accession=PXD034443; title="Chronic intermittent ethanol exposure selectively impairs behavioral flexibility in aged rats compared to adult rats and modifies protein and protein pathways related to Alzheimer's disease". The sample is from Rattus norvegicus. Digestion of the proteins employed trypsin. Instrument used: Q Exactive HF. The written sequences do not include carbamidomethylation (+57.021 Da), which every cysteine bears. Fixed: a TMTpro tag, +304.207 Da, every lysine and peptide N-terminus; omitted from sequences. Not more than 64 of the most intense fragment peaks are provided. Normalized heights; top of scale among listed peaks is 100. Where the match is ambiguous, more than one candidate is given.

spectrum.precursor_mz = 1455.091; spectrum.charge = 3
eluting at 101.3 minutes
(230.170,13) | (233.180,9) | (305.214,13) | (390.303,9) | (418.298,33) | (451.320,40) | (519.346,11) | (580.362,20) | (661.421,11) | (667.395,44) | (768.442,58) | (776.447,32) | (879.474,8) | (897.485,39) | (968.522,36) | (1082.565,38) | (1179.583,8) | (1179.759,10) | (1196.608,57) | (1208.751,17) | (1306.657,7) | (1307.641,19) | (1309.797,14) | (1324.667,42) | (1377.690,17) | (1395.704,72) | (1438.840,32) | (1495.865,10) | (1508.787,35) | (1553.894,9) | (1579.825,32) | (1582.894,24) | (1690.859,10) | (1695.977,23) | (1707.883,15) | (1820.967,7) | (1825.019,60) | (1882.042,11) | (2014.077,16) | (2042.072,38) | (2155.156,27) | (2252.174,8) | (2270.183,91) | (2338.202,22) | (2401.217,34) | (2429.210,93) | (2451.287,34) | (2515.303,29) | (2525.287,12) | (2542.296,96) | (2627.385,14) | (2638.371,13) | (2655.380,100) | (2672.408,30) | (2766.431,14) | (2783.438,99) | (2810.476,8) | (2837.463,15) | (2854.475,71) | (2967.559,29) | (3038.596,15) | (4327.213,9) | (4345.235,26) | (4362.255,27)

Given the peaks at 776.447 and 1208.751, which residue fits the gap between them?
Gap of 432.304 observed, consistent with residue mass 432.302 for lysine (K) with a TMTpro tag.

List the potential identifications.
ITAADKTEGSLEGCLDCLLQALAQNNAETSEK (0.99)

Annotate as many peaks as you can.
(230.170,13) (unknown) | (233.180,9) (unknown) | (305.214,13) (cleaved tag) | (390.303,9) (a1) | (418.298,33) (b1) | (451.320,40) (y1) | (519.346,11) (b2) | (580.362,20) (y2) | (661.421,11) (b4) | (667.395,44) (y3) | (768.442,58) (y4) | (776.447,32) (b5) | (879.474,8) (y5-H2O) | (897.485,39) (y5) | (968.522,36) (y6) | (1082.565,38) (y7) | (1179.583,8) (y8-NH3) | (1179.759,10) (unknown) | (1196.608,57) (y8) | (1208.751,17) (b6) | (1306.657,7) (y9-H2O) | (1307.641,19) (y9-NH3) | (1309.797,14) (b7) | (1324.667,42) (y9) | (1377.690,17) (y10-H2O) | (1395.704,72) (y10) | (1438.840,32) (b8) | (1495.865,10) (b9) | (1508.787,35) (y11) | (1553.894,9) (unknown) | (1579.825,32) (y12) | (1582.894,24) (b10) | (1690.859,10) (y13-NH3) | (1695.977,23) (b11) | (1707.883,15) (y13) | (1820.967,7) (y14) | (1825.019,60) (b12) | (1882.042,11) (b13) | (2014.077,16) (a14) | (2042.072,38) (b14) | (2155.156,27) (b15) | (2252.174,8) (b16-H2O) | (2270.183,91) (b16) | (2338.202,22) (unknown) | (2401.217,34) (unknown) | (2429.210,93) (unknown) | (2451.287,34) (unknown) | (2515.303,29) (unknown) | (2525.287,12) (b18-H2O) | (2542.296,96) (unknown) | (2627.385,14) (unknown) | (2638.371,13) (b19-H2O) | (2655.380,100) (unknown) | (2672.408,30) (unknown) | (2766.431,14) (b20-H2O) | (2783.438,99) (unknown) | (2810.476,8) (unknown) | (2837.463,15) (b21-H2O) | (2854.475,71) (unknown) | (2967.559,29) (unknown) | (3038.596,15) (unknown) | (4327.213,9) (unknown) | (4345.235,26) (unknown) | (4362.255,27) (unknown)

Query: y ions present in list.
y1, y2, y3, y4, y5, y6, y7, y8, y9, y10, y11, y12, y13 and y14.

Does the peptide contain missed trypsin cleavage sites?
Yes, 1; the enzyme did not cut after K6.

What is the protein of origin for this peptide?
Rap1 GTPase-GDP dissociation stimulator 1 (Rap1gds1, A0A0G2K1D2), residues 13 to 44.